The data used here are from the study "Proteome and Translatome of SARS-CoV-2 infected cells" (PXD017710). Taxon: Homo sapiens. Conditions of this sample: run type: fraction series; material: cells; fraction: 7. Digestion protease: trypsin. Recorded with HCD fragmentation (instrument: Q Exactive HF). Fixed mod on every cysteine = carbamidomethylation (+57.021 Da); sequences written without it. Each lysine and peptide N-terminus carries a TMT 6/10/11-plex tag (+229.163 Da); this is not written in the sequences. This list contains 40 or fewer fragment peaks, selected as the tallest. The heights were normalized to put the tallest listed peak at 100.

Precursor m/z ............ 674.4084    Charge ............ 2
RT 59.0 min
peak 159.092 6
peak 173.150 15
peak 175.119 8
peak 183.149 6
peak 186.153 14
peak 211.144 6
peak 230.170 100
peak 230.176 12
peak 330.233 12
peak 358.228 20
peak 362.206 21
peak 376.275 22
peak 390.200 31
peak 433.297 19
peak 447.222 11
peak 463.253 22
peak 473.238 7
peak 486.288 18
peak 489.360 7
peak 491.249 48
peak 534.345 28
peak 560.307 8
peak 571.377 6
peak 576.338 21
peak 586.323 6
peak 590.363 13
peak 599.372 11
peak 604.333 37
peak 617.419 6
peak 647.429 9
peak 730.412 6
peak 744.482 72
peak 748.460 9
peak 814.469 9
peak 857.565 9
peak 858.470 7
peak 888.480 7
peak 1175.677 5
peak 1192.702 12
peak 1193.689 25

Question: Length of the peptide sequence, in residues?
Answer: It has 8 residues.

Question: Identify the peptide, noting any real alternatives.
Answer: CTLPLTGK
Posterior probability: 0.99

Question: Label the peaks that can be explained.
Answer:
* 183.149 = int. LP-CO
* 211.144 = int. LP
* 230.170 = cleaved tag
* 362.206 = a1
* 376.275 = y1
* 390.200 = b1
* 433.297 = y2
* 463.253 = a2
* 473.238 = b2-H2O
* 491.249 = b2
* 534.345 = y3
* 576.338 = a3
* 586.323 = b3-H2O
* 604.333 = b3
* 647.429 = y4
* 744.482 = y5
* 814.469 = b5
* 857.565 = y6

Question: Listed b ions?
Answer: b1, b2, b3 and b5.